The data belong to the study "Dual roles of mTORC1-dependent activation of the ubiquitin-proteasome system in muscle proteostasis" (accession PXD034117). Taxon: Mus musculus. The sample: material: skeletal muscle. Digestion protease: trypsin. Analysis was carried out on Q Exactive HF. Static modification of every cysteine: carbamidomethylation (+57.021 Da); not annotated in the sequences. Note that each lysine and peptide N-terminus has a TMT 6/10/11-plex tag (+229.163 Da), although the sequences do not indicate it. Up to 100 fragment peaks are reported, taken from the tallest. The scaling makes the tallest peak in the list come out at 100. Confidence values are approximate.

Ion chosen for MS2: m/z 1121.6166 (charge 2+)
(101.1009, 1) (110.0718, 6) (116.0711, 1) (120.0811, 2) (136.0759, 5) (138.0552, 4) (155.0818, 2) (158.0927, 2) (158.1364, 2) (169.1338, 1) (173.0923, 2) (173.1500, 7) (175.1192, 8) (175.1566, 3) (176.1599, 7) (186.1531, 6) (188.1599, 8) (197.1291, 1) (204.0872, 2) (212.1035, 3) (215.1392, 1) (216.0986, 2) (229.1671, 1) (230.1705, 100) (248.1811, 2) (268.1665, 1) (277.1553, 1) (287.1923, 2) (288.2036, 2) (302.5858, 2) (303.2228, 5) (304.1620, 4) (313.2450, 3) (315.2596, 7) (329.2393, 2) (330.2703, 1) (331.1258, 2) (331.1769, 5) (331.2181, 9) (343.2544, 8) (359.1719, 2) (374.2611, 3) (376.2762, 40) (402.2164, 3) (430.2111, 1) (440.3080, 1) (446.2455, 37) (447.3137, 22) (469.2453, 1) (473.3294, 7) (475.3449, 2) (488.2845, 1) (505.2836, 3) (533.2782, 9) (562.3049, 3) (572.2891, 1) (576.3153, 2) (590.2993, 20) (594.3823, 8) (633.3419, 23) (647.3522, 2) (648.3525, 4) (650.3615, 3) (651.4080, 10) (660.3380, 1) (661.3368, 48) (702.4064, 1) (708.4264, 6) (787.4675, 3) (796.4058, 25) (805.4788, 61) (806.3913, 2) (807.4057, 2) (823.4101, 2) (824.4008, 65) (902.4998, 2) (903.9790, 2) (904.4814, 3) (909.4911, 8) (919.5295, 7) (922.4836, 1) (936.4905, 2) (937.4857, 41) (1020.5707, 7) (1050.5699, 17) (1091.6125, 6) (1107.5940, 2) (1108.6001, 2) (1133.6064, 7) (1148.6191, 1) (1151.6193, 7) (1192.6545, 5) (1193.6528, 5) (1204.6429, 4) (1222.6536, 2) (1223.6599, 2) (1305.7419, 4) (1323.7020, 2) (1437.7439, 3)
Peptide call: TDSGAYILTATNPGGFAK
ID confidence: 99%
Modified residues: only the fixed ones
Calculated mass: 2241.2047 Da
Cleavages seen: 17 of 17
Source protein: Titin (Ttn, A2ASS6)
Taxon: Mus musculus
Neutral mass: 2241.219 Da
Order taken from the database: none
What each peak is:
* 120.08 = immonium F
* 136.08 = immonium Y
* 155.08 = PG internal
* 173.09 = TA internal
* 197.13 = LT-H2O internal
* 212.10 = NP internal
* 215.14 = LT internal
* 216.10 = TN internal
* 230.17 = whole tag
* 277.16 = YI internal
* 303.22 = a1
* 331.13 = DSGA internal
* 331.22 = b1
* 359.17 = PGGF internal
* 376.28 = y1
* 430.21 = PGGFA internal
* 446.25 = b2
* 447.31 = y2
* 505.28 = a3
* 533.28 = b3
* 562.30 = a4
* 572.29 = b4-H2O
* 590.30 = b4
* 594.38 = y3
* 633.34 = a5
* 651.41 = y4
* 661.34 = b5
* 708.43 = y5
* 796.41 = a6
* 805.48 = y6
* 806.39 = b6-H2O
* 824.40 = b6
* 902.50 = y7-NH3
* 909.49 = a7
* 919.53 = y7
* 937.49 = b7
* 1020.57 = y8
* 1050.57 = b8
* 1091.61 = y9
* 1133.61 = b9-H2O
* 1151.62 = b9
* 1192.65 = y10
* 1193.65 = y10 iso1
* 1204.64 = b10-H2O
* 1222.65 = b10
* 1223.66 = b10 iso1
* 1305.74 = y11
* 1323.70 = b11
* 1437.74 = b12